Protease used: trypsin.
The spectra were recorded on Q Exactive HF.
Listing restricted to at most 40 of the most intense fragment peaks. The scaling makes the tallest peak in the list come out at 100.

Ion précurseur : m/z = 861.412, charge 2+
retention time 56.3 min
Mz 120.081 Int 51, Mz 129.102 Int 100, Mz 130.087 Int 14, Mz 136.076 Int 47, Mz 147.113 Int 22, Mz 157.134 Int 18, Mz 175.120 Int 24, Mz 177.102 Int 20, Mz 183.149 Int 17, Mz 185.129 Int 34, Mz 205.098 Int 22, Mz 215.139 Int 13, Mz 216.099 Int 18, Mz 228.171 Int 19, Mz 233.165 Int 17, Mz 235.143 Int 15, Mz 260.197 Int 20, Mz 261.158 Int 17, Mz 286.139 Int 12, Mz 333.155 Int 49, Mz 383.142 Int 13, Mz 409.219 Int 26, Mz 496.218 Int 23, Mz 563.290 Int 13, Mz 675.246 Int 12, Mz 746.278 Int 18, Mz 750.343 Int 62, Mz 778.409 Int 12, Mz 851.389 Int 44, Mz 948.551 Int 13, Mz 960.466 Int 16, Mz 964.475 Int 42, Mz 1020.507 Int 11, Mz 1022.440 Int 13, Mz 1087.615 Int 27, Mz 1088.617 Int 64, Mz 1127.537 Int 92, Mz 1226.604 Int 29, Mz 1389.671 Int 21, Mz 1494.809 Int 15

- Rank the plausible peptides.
  GFQYVYLTPEDYAR [0.99]

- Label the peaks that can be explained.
  y9 1127.537; y6 750.343; F immonium 120.081; b3 333.155; Y immonium 136.076; y7 851.389; y8 964.475; y10 1226.604; y3 409.219; y1 175.120; b4 496.218; b2 205.098; y11 1389.671; a2 177.102; int(LT) 215.139

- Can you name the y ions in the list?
  y1, y3, y6, y7, y8, y9, y10 and y11.